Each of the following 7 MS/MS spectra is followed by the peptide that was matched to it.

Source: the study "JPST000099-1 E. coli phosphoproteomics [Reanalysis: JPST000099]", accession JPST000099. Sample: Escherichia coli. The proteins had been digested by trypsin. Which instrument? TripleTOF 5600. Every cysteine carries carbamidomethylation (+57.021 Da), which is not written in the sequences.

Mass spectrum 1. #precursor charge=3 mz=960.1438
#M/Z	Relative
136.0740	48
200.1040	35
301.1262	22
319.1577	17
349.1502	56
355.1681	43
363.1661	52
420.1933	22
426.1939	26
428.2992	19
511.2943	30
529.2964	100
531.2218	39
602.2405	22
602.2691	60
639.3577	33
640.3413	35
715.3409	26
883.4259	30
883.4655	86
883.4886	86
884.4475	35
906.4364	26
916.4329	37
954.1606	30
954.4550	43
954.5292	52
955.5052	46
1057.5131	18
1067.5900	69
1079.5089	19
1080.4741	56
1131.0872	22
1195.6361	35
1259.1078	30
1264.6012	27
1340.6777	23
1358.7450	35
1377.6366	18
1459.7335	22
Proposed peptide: QAYGQALAMYHGQTYQIAPEQPLGDK
P(correct): 90%
Peak annotations: 136.07 imm Y; 200.10 b2; 319.16 y3; 349.15 int. YGQ; 363.17 b3; 420.19 b4; 511.29 y5-H2O; 529.30 y5; 531.22 b5-NH3; 639.36 y6-H2O; 640.34 y6-NH3; 715.34 b7-NH3; 883.47 y8; 916.43 b9-H2O; 954.46 precursor-NH3³⁺; 1067.59 y10; 1079.51 b10-H2O; 1080.47 b10-NH3; 1195.64 y11; 1340.68 y12-H2O; 1459.73 y13

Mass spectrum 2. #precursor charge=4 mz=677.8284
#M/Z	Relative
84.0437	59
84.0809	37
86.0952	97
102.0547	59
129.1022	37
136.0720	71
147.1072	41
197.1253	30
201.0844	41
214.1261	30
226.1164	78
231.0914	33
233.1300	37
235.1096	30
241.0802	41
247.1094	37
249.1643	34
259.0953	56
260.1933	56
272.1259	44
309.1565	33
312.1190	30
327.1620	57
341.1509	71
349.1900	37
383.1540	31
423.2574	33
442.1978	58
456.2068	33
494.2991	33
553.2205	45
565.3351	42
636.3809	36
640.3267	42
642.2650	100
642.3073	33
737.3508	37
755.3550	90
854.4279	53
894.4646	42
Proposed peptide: DPQTEAIVM(+15.99)IGEIGGSAEEEAAAYIK
P(correct): 90%
Peak annotations: 84.04 imm E-H2O; 84.08 imm K-NH3; 86.10 imm L/I; 102.05 imm E; 129.10 y1-H2O; 235.11 int. AY; 241.08 int. EE-H2O; 247.11 int. VM(+15.99); 259.10 int. EE; 260.19 y2; 272.13 int. EAA; 341.15 b3; 423.26 y3; 442.20 b4; 456.21 int. PQTE; 494.30 y4; 553.22 b5-H2O; 565.34 y5; 636.38 y6; 642.27 b6; 737.35 b7-H2O; 755.36 b7; 854.43 b8; 894.46 y8

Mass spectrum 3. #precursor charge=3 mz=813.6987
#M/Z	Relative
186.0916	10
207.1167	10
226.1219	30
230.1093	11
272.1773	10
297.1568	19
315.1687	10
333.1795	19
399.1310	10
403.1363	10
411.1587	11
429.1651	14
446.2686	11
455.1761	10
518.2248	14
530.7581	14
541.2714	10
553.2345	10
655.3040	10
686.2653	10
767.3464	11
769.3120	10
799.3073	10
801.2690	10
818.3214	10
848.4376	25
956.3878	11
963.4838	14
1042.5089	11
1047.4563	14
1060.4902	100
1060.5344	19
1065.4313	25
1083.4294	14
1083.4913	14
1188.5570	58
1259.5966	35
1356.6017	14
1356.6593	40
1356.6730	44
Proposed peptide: GQEGM(+15.99)TFSTQPAGAPDTDWLADK
P(correct): 90%
Peak annotations: 186.09 b2; 226.12 int. QP; 297.16 int. QPA; 315.17 y3-H2O; 333.18 y3; 429.17 int. PDTD; 446.27 y4; 530.76 y9²⁺; 1042.51 y9-H2O; 1060.49 y9; 1065.43 b10-H2O; 1083.43 b10; 1188.56 y11; 1259.60 y12; 1356.66 y13

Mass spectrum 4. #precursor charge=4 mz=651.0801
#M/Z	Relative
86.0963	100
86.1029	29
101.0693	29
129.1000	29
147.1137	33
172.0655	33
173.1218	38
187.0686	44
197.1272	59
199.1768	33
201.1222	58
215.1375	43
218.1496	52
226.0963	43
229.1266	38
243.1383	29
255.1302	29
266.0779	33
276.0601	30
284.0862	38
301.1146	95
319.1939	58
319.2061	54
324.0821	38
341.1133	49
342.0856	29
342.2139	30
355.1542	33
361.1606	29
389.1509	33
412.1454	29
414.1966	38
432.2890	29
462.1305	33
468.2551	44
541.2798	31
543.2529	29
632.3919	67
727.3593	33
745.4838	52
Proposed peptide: VNGELVDACDLIENDAQLSIITAK
P(correct): 90%
Peak annotations: 86.10 imm L/I; 101.07 imm Q; 147.11 y1; 201.12 y2-NH3; 218.15 y2; 301.11 int. NGE; 319.19 y3; 389.15 int. CDL; 414.20 int. NGEL; 432.29 y4; 462.13 int. DACD; 632.39 y6; 727.36 b7; 745.48 y7

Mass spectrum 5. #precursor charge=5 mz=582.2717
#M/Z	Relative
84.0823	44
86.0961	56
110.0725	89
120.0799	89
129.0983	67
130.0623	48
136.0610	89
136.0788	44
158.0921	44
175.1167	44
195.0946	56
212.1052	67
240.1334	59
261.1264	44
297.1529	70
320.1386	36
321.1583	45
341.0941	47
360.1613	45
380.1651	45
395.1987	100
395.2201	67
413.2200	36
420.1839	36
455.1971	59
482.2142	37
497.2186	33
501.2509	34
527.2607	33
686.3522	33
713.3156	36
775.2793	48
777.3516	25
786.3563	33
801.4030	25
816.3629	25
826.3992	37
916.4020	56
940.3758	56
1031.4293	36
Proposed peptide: QKGETFADGHGQLLNTNRDWEDGYR
P(correct): 90%
Peak annotations: 86.10 imm L/I; 110.07 imm H; 120.08 b2-H2O²⁺; 158.09 y1-NH3; 175.12 y1; 240.13 b2-NH3; 297.15 b3-NH3; 320.14 y5²⁺; 321.16 y2-NH3; 380.17 int. GHGQ; 395.20 y3; 713.32 y11²⁺; 826.40 y13²⁺; 916.40 b9-H2O; 940.38 y7

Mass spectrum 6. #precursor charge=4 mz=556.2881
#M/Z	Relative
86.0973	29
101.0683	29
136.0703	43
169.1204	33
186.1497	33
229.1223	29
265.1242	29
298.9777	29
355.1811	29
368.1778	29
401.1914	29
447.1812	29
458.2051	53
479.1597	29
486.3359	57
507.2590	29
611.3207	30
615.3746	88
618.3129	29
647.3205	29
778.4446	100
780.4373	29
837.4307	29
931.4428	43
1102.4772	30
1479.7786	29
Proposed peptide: LDLDTASSQLADDVYEVVLR
P(correct): 90%
Peak annotations: 86.10 imm L/I; 229.12 b2; 486.34 y4; 615.37 y5; 778.44 y6; 931.44 b9

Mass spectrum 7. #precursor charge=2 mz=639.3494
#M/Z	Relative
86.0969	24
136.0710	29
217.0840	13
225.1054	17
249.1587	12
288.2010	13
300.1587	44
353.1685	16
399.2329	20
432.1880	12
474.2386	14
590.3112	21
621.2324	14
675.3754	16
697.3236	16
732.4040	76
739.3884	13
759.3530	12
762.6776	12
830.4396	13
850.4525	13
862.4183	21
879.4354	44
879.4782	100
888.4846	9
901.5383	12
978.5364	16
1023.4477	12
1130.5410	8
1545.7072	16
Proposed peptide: ADLVFGSNSVLR
P(correct): 90%
Peak annotations: 86.10 imm L/I; 288.20 y2; 300.16 b3; 675.38 y6; 732.40 y7; 879.48 y8; 978.54 y9